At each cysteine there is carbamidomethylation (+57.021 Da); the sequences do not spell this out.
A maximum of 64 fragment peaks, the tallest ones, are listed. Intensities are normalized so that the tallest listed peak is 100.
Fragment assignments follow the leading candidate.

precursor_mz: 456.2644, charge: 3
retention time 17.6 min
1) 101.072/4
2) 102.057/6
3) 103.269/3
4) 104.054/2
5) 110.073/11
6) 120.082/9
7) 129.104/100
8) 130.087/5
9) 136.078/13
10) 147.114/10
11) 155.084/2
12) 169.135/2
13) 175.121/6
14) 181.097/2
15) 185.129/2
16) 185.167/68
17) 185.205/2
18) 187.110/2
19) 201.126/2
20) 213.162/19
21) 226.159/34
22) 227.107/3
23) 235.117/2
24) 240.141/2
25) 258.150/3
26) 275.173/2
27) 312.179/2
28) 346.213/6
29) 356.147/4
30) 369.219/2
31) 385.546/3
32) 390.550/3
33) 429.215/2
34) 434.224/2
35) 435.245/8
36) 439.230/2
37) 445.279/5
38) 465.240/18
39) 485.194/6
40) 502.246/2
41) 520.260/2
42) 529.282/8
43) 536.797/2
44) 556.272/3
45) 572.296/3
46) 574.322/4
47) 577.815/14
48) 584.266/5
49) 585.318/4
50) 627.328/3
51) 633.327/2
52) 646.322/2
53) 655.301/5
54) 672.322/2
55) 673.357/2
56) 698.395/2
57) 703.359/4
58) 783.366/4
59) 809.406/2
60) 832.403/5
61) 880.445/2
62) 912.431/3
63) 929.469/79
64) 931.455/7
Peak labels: 147.114 y1+ +K, 275.173 y2+ +Q, 346.213 y3+ +A, 445.279 y4+ +V, 574.322 y5+ +E, 703.359 y6+ +E, 832.403 y7+ +E, 929.469 y8+ +P, 465.240 y8++, 529.282 y9++ +K, 577.815 y10++ +P, 627.328 y11++ +V, 213.162 b2+ +IV, 129.104 y1-H2O+, 130.087 y1-NH3+, 258.150 y2-NH3+, 912.431 y8-NH3+, 185.167 a2+, 226.159 int. PK, 356.147 int. PEE, 485.194 int. PEEE, 655.301 int. PEEEVA, 101.072 imm. Q, 102.057 imm. E
Potential peptides:
#1 IVPKPEEEVAQK: almost certain
Chemical formula: C61H103N15O20
Calculated monoisotopic mass: 1365.7504 Da
Explained intensity: 76%
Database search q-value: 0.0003
Taxon: Homo sapiens
Measured neutral mass: 1365.771 Da
Peptide ends: one end was not made by the enzyme
Order not fixed by the main ion series: none

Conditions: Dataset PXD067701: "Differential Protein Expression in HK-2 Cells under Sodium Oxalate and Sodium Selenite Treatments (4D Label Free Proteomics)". The analysed material came from Homo sapiens. Sample conditions: strain: HK-2; material: cells; treatment: sodium oxalate. The peptides result from digestion with trypsin. Spectra were recorded on Q Exactive using HCD fragmentation.